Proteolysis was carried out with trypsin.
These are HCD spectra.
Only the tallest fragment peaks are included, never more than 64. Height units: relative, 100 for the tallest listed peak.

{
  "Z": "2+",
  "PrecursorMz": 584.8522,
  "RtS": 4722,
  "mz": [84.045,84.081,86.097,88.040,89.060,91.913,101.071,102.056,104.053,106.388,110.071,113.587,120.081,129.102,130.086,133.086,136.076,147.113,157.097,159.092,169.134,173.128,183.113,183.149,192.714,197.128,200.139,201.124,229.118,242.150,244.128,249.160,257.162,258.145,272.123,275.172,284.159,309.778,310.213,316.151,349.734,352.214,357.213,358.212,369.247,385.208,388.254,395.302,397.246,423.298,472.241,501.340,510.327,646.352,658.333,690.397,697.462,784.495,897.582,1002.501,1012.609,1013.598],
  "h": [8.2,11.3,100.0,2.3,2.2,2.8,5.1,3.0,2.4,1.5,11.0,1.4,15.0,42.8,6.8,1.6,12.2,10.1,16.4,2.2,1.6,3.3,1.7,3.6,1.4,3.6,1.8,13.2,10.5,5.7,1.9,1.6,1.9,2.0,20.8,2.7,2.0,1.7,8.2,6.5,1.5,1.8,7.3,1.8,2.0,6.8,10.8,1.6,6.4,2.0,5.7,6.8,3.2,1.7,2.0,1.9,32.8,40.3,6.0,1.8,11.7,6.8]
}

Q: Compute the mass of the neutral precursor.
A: Using (m/z − 1.00728) × 2, the mass is 1167.690 Da.

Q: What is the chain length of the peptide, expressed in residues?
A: 10 residues long.

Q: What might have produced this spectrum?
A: [+43.0058]-IDISPVLLQK
ID confidence: 0.99
Alternative assignments: none found

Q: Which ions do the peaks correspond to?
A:
| m/z | ion |
|---|---|
| 147.113 | y1 |
| 275.172 | y2 |
| 388.254 | y3 |
| 501.340 | y4 |
| 697.462 | y6 |
| 784.495 | y7 |
| 897.582 | y8 |
| 1012.609 | y9 |
| 157.097 | b1 |
| 272.123 | b2 |
| 385.208 | b3 |
| 472.241 | b4 |
| 130.086 | y1-NH3 |
| 257.162 | y2-H2O |
| 258.145 | y2-NH3 |
| 129.102 | a1 |
| 244.128 | a2 |
| 357.213 | a3 |
| 169.134 | int PV-CO |
| 173.128 | int IS-CO |
| 183.113 | int IS-H2O |
| 197.128 | int PV |
| 201.124 | int IS |
| 229.118 | int DI |
| 242.150 | int LQ |
| 284.159 | int SPV |
| 310.213 | int PVL |
| 316.151 | int DIS |
| 397.246 | int ISPV |
| 423.298 | int PVLL |
| 84.045 | imm(Q-NH3) |
| 84.081 | imm(K-NH3) |
| 86.097 | imm(L/I) |
| 88.040 | imm(D) |
| 101.071 | imm(Q) |

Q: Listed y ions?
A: y1, y2, y3, y4, y6, y7, y8 and y9.